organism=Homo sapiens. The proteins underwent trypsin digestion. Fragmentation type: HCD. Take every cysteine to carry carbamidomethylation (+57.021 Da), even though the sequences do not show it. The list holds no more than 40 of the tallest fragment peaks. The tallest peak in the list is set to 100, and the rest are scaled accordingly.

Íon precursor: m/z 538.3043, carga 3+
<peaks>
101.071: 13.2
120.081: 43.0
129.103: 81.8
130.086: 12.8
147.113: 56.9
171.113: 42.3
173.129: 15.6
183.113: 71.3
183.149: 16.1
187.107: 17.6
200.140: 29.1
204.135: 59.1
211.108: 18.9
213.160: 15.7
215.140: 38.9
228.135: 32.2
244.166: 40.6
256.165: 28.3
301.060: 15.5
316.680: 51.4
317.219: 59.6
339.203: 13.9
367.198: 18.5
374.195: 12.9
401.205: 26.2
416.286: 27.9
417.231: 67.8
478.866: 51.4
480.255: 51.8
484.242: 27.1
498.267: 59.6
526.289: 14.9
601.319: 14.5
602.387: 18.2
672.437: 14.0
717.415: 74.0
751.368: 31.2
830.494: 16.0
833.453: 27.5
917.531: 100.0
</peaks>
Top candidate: QVGVNPTSIDSVVIGK
Probability: 0.99
Lower-ranked matches: none close
Modifications: none | Chemical formula: C70H121N19O24 | Error: +4.9 ppm | Explained intensity: 60% | Cleavages seen: 10 of 15 | Protein: Aprataxin (APTX, Q7Z2E3) | Species: Homo sapiens | Precursor neutral mass: 1611.891 Da
Assigned peaks: y9 = 917.53; y1-H2O = 129.10; y7 = 717.42; b5 = 498.27; y3 = 317.22; y2 = 204.14; y1 = 147.11; b5-H2O = 480.26; int. IG = 171.11; b2 = 228.14; a2 = 200.14; int. VGV = 256.17; y4 = 416.29; int. DSVV = 401.21; b2-NH3 = 211.11; b4-NH3 = 367.20; y6 = 602.39; y2-NH3 = 187.11; y8 = 830.49; int. VI = 213.16; a1 = 101.07; y1-NH3 = 130.09